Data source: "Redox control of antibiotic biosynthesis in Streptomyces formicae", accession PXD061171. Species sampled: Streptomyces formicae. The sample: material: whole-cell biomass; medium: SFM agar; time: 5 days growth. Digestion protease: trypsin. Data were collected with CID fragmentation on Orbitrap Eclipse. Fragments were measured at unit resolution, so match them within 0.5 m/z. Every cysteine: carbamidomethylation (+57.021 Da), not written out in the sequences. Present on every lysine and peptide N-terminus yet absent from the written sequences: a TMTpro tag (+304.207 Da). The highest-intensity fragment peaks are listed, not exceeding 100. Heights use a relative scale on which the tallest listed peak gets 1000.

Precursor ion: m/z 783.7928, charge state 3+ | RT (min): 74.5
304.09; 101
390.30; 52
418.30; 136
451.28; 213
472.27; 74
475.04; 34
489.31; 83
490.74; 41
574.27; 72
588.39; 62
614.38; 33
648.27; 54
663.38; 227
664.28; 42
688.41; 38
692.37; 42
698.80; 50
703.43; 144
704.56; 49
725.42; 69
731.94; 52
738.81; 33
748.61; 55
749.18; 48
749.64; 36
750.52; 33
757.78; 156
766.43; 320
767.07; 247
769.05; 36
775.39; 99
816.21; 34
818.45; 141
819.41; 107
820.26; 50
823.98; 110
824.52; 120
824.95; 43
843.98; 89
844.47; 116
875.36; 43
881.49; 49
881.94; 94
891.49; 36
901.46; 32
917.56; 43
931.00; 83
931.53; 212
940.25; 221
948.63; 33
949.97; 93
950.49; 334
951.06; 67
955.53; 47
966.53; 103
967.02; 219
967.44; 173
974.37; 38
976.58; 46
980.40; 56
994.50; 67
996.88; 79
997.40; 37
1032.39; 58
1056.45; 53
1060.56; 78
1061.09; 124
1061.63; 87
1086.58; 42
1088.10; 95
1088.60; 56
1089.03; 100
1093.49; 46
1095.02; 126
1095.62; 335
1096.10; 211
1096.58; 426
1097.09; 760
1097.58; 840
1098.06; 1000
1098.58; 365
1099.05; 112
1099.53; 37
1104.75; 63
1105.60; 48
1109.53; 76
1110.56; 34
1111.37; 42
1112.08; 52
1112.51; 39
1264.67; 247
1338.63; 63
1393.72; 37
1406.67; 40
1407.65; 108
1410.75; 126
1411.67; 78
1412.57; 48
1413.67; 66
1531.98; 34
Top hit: LAVDDGVATVTLARPDK
Certainty: secure
Other candidates: none
Modifications: only the fixed ones | Formula: C91[13C]14H179N23[15N]4O32 | Calculated monoisotopic mass: 2348.3561 Da | Error: +0.2 ppm | Bond coverage: 9 of 16 | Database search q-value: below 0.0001 | From protein: Enoyl-CoA hydratase (KY5_6121, A0A291QHE2) | Species: Streptomyces formicae
Annotated peaks: 390.30: a1 | 418.30: b1 | 451.28: y1 | 489.31: b2 | 588.39: b3 | 663.38: y3 | 664.28: y3 13C | 688.41: y10^2+ | 703.43: b4 | 704.56: b4 13C | 766.43: y12^2+ or b13^2+ | 818.45: b5 | 823.98: y13^2+ | 844.47: b14^2+ | 881.94: y14^2+ | 931.00: y15^2+ | 950.49: b16^2+ | 967.02: y16^2+ | 1104.75: y7 | 1105.60: y7 13C | 1531.98: y12